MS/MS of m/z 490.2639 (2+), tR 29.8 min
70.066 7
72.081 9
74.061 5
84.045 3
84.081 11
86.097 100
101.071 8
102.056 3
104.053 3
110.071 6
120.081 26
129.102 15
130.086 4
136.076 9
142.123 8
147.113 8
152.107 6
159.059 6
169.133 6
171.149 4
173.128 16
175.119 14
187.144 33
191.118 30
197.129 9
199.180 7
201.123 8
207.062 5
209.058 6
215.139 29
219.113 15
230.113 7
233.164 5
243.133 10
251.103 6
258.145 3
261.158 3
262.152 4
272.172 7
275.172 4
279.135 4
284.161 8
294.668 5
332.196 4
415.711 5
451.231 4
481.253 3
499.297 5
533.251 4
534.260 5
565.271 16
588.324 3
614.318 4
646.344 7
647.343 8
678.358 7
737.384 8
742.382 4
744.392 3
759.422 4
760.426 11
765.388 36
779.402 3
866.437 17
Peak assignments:
175.119  y1 +R
451.231  y3 +FE
565.271  y4 +N
678.358  y5 +L
765.388  y6 +S
866.437  y7 +T
215.139  b2 +LT
197.129  b2-H2O
284.161  b3-H2O
187.144  a2
173.128  internal-SL-CO
201.123  internal-SL
74.061  immonium T
84.045  immonium E-H2O
86.097  immonium L/I
102.056  immonium E
120.081  immonium F
Rank 1: LTSLNFER [0.99]
Mods: none | Formula: C43H70N12O14 | Theoretical neutral mass: 978.5134 Da | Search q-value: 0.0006 | Organism: Psylliodes chrysocephalus | Measured neutral mass: 978.513 Da

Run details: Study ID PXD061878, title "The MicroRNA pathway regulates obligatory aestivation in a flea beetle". Organism: Psylliodes chrysocephalus. Sample details: material: whole body, adult females (pool of 4). Cleavage enzyme: trypsin. Acquisition: HCD on Q Exactive.